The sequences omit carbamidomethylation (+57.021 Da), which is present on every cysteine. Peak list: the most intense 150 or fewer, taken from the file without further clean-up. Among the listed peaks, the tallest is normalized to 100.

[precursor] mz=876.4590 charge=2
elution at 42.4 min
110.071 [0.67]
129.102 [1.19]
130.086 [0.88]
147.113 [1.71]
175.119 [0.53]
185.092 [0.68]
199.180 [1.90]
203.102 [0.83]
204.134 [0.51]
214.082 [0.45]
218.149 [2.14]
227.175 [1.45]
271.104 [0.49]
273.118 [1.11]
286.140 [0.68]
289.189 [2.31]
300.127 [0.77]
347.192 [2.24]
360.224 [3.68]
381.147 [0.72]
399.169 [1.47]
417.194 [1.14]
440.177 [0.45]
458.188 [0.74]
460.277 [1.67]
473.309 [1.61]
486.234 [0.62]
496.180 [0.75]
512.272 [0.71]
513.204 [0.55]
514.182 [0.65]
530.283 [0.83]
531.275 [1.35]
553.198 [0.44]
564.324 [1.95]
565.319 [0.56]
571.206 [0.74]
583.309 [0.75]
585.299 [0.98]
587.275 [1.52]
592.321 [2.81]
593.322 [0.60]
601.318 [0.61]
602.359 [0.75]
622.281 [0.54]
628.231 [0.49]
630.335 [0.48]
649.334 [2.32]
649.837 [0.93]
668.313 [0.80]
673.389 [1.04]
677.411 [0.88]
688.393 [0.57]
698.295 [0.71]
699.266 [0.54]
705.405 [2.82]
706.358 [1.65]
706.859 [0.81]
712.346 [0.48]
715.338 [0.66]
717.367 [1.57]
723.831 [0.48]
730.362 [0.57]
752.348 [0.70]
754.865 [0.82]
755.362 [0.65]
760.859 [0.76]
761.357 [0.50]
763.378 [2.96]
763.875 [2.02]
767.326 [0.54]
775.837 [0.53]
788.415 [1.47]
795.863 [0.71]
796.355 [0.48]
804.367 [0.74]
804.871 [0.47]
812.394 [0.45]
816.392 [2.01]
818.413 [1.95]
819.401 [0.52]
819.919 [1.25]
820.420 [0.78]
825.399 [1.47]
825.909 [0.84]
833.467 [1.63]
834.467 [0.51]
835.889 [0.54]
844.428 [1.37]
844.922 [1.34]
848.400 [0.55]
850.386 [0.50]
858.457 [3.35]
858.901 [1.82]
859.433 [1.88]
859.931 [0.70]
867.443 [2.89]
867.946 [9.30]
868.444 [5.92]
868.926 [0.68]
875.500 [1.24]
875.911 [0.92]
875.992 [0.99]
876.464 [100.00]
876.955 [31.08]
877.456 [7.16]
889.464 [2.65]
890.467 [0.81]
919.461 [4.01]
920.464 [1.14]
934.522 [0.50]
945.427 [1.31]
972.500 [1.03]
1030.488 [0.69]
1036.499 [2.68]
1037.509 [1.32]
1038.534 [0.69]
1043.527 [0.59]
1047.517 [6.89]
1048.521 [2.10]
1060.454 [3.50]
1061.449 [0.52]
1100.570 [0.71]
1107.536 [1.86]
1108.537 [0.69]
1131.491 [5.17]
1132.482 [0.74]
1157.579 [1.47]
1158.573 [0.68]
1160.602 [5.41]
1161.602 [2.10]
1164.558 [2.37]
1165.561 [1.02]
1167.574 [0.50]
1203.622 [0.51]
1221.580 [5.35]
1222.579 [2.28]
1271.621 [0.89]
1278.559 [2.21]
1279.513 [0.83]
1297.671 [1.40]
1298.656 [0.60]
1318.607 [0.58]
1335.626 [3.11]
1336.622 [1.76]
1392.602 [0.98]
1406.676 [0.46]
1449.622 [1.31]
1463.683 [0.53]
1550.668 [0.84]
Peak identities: y1 at 175.119, y5 at 630.335, y6 at 717.367, y7 at 818.413, y8 at 919.461, y9 at 1047.517, y10 at 1160.602, y11 at 1297.671, y11²⁺ at 649.334, y12²⁺ at 706.358, y13²⁺ at 763.378, y14²⁺ at 819.919, b2 at 227.175, b5 at 592.321, b6 at 705.405, b7 at 833.467, y9-NH3 at 1030.488, y13-NH3²⁺ at 754.865, a2 at 199.180, a5 at 564.324, a6 at 677.411, precursor-NH3²⁺ at 867.946, precursor²⁺ at 876.464, imm. H at 110.071, b5 M+1 at 593.322, y11²⁺ M+1 at 649.837, y12²⁺ M+1 at 706.859, y13-NH3²⁺ M+1 at 755.362, y13²⁺ M+1 at 763.875, y14²⁺ M+1 at 820.420, b7 M+1 at 834.467, precursor-NH3²⁺ M+1 at 868.444, y8 M+1 at 920.464, y9 M+1 at 1048.521, y10 M+1 at 1161.602
Top candidate: LLNNHLQTTSVNQNR
Estimated probability: 99%
Formula: C72H122N26O25
Monoisotopic mass: 1750.9074 Da
Precursor mass error: -2.3 ppm
Observed mass: 1750.903 Da
Order not fixed by the main ion series: V11-N14
Looks chimeric with: GSSGGANGGAM[Oxidation]TDAEIAAAK (2+, m/z 876.39): y1 at 147.113, y2 at 218.149, y3 at 289.189, y4 at 360.224, y5 at 473.309, y7 at 673.389, y8 at 788.415, y9 at 889.464, y10 at 1036.499, y11 at 1107.536, y12 at 1164.558, y13 at 1221.580, y14 at 1335.626, y16 at 1463.683

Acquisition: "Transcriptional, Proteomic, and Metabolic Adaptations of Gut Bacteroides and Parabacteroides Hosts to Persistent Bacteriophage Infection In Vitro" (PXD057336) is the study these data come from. Protease used: trypsin. MS/MS on Orbitrap Exploris 480, fragmentation by HCD.